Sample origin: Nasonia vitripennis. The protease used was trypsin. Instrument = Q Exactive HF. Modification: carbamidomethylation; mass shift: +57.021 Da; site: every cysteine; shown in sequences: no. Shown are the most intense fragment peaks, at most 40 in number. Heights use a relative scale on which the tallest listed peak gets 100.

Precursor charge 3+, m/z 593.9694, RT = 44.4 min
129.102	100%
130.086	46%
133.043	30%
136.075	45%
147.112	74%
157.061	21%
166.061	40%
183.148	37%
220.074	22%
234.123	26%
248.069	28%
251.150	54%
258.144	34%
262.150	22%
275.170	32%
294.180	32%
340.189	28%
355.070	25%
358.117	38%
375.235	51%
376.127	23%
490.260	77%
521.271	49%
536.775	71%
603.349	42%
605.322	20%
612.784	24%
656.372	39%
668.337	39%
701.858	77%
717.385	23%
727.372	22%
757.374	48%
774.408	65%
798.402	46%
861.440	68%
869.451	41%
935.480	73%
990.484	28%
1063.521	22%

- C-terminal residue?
  Arginine, i.e. R.

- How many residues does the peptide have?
  Number of residues: 16.

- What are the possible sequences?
  FDKLTGQESGNLDLSR
Estimated confidence: 99%
Alternative assignments: -

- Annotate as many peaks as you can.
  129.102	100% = ?
130.086	46% = ?
133.043	30% = ?
136.075	45% = ?
147.112	74% = ?
157.061	21% = ?
166.061	40% = ?
183.148	37% = ?
220.074	22% = ?
234.123	26% = ?
248.069	28% = ?
251.150	54% = ?
258.144	34% = ?
262.150	22% = y2
275.170	32% = ?
294.180	32% = ?
340.189	28% = ?
355.070	25% = ?
358.117	38% = ?
375.235	51% = y3
376.127	23% = ?
490.260	77% = y4
521.271	49% = ?
536.775	71% = ?
603.349	42% = y5
605.322	20% = b5
612.784	24% = ?
656.372	39% = ?
668.337	39% = ?
701.858	77% = ?
717.385	23% = y6
727.372	22% = ?
757.374	48% = y7-NH3
774.408	65% = y7
798.402	46% = ?
861.440	68% = y8
869.451	41% = ?
935.480	73% = ?
990.484	28% = y9
1063.521	22% = ?